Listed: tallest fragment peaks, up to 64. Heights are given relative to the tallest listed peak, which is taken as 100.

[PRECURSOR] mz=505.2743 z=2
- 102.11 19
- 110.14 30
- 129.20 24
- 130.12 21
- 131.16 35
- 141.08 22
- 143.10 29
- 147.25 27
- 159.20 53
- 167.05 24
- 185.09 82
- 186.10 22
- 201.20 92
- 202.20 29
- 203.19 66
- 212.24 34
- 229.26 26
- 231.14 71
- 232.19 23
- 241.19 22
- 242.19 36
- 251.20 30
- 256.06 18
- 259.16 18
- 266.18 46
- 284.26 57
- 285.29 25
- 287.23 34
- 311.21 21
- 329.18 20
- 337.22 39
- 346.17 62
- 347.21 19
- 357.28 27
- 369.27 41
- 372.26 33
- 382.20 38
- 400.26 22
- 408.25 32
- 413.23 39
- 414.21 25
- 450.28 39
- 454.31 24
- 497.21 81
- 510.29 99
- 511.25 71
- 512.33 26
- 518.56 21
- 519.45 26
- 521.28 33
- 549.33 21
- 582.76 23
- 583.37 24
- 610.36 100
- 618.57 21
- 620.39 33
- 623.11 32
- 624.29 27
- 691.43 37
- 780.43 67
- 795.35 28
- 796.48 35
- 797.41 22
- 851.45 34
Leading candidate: ASAGLLGAHAAA (almost certain)
Mods: none
Theoretical neutral mass: 1008.5352 Da
Precursor mass error: -1.2 ppm
Observed mass: 1008.534 Da
Specificity: one end was not made by the enzyme
Order not fixed by the main ion series: A1-S2, G7-A8, H9-A12
Annotated peaks:
* 110.14 = imm(H)
* 131.16 = a2
* 141.08 = b2-H2O
* 143.10 = y2-H2O
* 159.20 = b2
* 259.16 = a4
* 287.23 = b4
* 369.27 = y4
* 382.20 = b5-H2O
* 400.26 = b5
* 497.21 = y6
* 610.36 = y7
* 780.43 = y9
* 851.45 = y10

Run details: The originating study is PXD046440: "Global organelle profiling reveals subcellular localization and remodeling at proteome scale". Species in the dataset: Homo sapiens and Human coronavirus OC43. The sample: strain: HEK293; material: cells. Enzyme used for proteolysis: trypsin. MS instrument: Orbitrap Fusion Lumos | fragmentation: HCD. Fragment masses are of low resolution, good to about 0.5 m/z.